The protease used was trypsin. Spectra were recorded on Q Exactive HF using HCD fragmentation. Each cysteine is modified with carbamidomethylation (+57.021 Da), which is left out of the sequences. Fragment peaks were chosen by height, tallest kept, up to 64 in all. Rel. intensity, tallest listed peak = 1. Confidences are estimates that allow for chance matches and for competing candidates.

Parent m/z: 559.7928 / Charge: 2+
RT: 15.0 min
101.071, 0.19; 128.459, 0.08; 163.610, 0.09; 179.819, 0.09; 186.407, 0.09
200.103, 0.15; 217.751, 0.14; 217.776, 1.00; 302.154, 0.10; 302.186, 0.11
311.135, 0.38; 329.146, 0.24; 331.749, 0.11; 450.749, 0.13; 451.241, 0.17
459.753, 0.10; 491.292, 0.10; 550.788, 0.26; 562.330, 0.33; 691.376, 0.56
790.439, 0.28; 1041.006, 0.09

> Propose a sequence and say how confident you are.
EAQVEATSRK (99%)

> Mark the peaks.
691.38 [y(6)], 311.14 [b(3)-H2O], 562.33 [y(5)], 790.44 [y(7)], 550.79 [precursor-H2O(2+)], 329.15 [b(3)], 101.07 [imm. Q], 451.24 [y(8)-NH3(2+)], 200.10 [internal-AQ], 450.75 [y(8)-H2O(2+)], 491.29 [y(4)], 459.75 [y(8)(2+)]

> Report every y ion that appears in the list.
y4, y5, y6, y7 and y8.

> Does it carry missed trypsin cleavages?
1 left uncut: after R9.

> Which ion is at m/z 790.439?
What appears at m/z 790.439 is y(7), namely the last 7 residues (VEATSRK), charge 1+.